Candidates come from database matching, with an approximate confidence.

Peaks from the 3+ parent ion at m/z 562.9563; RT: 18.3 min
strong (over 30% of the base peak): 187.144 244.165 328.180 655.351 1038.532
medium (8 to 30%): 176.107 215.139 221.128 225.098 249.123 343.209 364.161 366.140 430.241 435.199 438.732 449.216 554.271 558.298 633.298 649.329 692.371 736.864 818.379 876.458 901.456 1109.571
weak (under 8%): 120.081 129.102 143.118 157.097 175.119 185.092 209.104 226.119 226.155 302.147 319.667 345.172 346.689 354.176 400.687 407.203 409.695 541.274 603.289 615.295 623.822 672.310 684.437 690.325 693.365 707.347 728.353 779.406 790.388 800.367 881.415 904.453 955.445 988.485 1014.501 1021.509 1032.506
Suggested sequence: TLPEHAPASQPQSPAR 0.99
Error: -0.9 ppm | Explained intensity: 59% | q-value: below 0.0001 | Protein's organism: Paracoccus denitrificans | Stretches of unproven order: T1-L2, P3-E4, P7-S9, P14-A15
Marked peaks:
157.097 → internal SP-28
175.119 → y1
185.092 → internal SP
187.144 → a2
209.104 → internal HA
215.139 → b2
226.119 → internal QP
319.667 → y6-17^2+
328.180 → y6^2+
343.209 → y3
354.176 → internal QPQ
364.161 → internal PEH
430.241 → y4
435.199 → internal PEHA
541.274 → y5-17
558.298 → y5
603.289 → internal PEHAPA
623.822 → y12^2+
649.329 → b6
655.351 → y6
728.353 → y14-17^2+
736.864 → y14^2+
876.458 → a9
904.453 → b9
1014.501 → b10-18
1021.509 → y10-17
1032.506 → b10
1038.532 → y10
1109.571 → y11

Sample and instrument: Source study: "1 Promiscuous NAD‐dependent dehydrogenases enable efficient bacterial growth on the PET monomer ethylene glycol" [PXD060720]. The sample was taken from Paracoccus denitrificans SD1. Protease: trypsin. MS instrument: Orbitrap Exploris 480 | fragmentation: HCD.